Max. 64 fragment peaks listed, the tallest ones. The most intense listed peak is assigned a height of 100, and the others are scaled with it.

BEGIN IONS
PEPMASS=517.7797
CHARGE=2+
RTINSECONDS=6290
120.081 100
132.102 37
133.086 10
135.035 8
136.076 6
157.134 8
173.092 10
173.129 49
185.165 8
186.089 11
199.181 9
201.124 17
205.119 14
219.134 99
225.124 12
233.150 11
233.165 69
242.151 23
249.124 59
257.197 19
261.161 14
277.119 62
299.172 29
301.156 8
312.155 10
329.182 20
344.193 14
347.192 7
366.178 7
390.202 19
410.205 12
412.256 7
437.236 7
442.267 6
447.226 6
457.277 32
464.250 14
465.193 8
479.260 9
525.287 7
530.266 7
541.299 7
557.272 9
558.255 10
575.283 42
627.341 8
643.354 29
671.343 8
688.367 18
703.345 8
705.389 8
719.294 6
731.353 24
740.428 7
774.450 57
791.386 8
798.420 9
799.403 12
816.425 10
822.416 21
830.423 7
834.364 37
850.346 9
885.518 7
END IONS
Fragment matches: 132.102 [y1], 219.134 [y2], 347.192 [y3], 277.119 [b2], 390.202 [b3], 447.226 [b4], 575.283 [b5], 688.367 [b6], 816.425 [b7], 201.124 [y2-H2O], 329.182 [y3-H2O], 442.267 [y4-H2O], 627.341 [y6-H2O], 740.428 [y7-H2O], 557.272 [b5-H2O], 558.255 [b5-NH3], 671.343 [b6-NH3], 798.420 [b7-H2O], 799.403 [b7-NH3], 249.124 [a2], 186.089 [internal GQ], 242.151 [internal QL], 299.172 [internal LGQ], 412.256 [internal LGQL], 120.081 [imm. F]
ID: FELGQLQSI
Chance of being right: 0.99
PTMs: none | Matched intensity: 51% | Species: Homo sapiens | Observed mass: 1033.545 Da

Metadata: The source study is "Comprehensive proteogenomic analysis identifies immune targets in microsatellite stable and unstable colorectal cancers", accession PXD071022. Species: Homo sapiens. Recorded for this sample: material: primary tumor tissue (large intestine); clinical group: mucinous adenocarcinoma; extract: HLA class I peptides (W6/32 immunoprecipitation). The analysis was done without digesting the sample with a protease. What were the spectra measured on? Orbitrap Ascend.